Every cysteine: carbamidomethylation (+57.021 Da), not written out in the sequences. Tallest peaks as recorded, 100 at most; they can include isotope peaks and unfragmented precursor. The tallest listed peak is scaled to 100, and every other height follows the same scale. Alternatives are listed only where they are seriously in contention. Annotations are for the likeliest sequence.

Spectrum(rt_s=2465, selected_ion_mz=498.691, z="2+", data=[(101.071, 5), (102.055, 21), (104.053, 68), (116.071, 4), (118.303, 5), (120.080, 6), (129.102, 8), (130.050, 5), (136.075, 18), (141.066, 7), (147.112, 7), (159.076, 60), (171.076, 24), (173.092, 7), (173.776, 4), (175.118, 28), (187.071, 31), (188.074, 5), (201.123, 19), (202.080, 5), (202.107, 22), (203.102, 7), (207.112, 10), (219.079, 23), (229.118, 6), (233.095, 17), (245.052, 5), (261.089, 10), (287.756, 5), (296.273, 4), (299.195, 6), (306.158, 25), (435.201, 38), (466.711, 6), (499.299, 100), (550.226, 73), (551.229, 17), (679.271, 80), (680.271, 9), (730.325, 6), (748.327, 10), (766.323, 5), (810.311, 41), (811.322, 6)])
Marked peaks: 175.118 [y1 +R], 306.158 [y2 +M], 435.201 [y3 +E], 550.226 [y4 +N[Deamidated]], 679.271 [y5 +E], 810.311 [y6 +M], 187.071 [b2 +DA], 159.076 [a2], 233.095 [int(ME-CO)], 261.089 [int(ME)], 102.055 [imm. E], 104.053 [imm. M], 188.074 [b2 13C], 551.229 [y4 13C], 680.271 [y5 13C]
Match: DAMEN[Deamidated]EMR (prob. 0.99)
Formula: C37H61N11O17S2 | Theoretical neutral mass: 995.3688 Da | Matched intensity: 60% | Organism: Homo sapiens | Precursor neutral mass: 995.367 Da | Residues whose order the peaks leave open: D1-A2

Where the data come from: The specimen is from Homo sapiens. Sample conditions: material: colorectal tissue, microdissected cells (FFPE); clinical group: normal mucosa. Protease used: trypsin. These are HCD spectra.